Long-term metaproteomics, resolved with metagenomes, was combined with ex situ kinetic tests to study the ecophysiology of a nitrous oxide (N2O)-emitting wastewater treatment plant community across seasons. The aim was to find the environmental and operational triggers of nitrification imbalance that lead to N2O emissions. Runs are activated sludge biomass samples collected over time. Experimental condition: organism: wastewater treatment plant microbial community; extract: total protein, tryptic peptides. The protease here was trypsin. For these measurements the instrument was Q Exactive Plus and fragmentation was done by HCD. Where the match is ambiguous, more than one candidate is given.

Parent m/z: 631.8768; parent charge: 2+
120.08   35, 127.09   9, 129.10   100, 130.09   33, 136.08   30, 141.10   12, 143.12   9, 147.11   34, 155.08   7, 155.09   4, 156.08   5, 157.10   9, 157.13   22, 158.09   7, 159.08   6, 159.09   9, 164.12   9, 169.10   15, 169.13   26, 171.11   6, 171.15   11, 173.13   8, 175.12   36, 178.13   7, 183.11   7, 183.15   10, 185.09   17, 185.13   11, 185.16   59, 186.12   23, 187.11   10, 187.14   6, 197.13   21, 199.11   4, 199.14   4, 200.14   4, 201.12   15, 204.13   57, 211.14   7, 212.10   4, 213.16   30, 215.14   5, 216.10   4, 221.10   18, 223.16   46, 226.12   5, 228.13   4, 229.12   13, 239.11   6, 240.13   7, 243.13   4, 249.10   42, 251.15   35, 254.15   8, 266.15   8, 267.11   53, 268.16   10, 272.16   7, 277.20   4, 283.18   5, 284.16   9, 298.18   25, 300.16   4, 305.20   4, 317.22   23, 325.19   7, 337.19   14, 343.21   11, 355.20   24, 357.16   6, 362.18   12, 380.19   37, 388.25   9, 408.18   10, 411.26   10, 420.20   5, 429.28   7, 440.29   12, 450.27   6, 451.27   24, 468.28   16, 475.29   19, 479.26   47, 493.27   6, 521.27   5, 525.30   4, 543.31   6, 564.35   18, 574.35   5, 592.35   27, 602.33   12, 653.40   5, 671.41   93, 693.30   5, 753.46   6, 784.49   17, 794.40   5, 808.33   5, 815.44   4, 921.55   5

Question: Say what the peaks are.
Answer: 129.10 = y1-H2O | 130.09 = y1-NH3 | 147.11 = y1 | 185.16 = a2 | 186.12 = y2-H2O | 187.11 = y2-NH3 | 204.13 = y2 | 213.16 = b2 | 254.15 = internal SAL-H2O | 266.15 = internal PVS-H2O | 272.16 = internal SAL | 284.16 = internal PVS | 317.22 = y3 | 355.20 = internal PVSA | 362.18 = internal LEH-H2O | 380.19 = internal LEH | 388.25 = y4 | 451.27 = a4 | 468.28 = internal PVSAL | 475.29 = y5 | 479.26 = b4 | 493.27 = internal LEHI | 525.30 = internal PVSALG | 564.35 = a5 | 574.35 = y6 | 592.35 = b5 | 653.40 = y7-H2O | 671.41 = y7 | 784.49 = y8 | 921.55 = y9

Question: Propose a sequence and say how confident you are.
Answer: VLEHIPVSALGK
Reliability: 0.95

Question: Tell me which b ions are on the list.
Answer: b2, b4 and b5.

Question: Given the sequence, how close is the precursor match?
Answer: The expected m/z is 631.8770, making the error -0.3 ppm.

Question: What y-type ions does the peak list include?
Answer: y1, y2, y3, y4, y5, y6, y7, y8 and y9.

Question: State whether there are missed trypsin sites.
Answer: None.